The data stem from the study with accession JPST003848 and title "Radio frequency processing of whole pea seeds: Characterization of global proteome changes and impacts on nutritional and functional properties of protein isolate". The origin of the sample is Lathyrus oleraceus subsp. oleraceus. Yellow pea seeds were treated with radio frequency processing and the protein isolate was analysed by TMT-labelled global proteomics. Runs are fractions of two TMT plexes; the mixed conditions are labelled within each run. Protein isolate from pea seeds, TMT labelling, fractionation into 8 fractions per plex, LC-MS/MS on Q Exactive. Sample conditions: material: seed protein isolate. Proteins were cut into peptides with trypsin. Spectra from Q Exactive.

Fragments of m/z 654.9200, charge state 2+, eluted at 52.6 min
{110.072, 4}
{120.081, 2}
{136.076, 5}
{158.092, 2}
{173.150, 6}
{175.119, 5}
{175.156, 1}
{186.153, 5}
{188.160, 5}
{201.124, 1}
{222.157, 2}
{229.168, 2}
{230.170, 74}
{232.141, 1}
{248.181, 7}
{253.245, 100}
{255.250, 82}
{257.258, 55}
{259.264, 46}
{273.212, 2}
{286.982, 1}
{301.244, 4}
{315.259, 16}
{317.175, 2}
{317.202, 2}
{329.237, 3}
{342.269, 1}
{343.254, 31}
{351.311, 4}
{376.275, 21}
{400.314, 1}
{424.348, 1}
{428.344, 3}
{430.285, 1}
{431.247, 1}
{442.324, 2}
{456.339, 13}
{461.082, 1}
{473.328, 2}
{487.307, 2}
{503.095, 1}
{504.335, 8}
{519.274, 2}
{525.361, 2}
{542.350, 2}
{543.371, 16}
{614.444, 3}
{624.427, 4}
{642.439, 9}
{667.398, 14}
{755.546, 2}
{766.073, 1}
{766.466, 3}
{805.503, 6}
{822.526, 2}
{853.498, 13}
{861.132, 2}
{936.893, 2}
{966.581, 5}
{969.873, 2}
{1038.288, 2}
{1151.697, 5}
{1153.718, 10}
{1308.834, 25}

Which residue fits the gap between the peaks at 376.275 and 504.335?
Gap: 128.060 | Match: glutamine (Q) | Residue mass: 128.059

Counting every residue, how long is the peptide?
A total of 7 residues.

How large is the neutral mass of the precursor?
With 1.00728 as the proton mass, (m/z − 1.00728) × 2 = 1307.825 Da.

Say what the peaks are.
376.275 y1+
504.335 y2+
667.398 y3+
766.466 y4+
853.498 y5+
966.581 y6+
343.254 b1+
456.339 b2+
543.371 b3+
642.439 b4+
805.503 b5+
487.307 y2-NH3+
525.361 b3-H2O+
624.427 b4-H2O+
315.259 a1+
428.344 a2+
614.444 a4+
1308.834 prec+
136.076 immonium Y
230.170 cleaved tag

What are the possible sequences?
(tmt)-LISVYQK(tmt) (0.99)

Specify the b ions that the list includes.
b1, b2, b3, b4 and b5.

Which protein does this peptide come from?
protein-disulfide reductase (KIW84_050393, A0A9D5AEJ1, Pisum sativum), residues 246 to 252.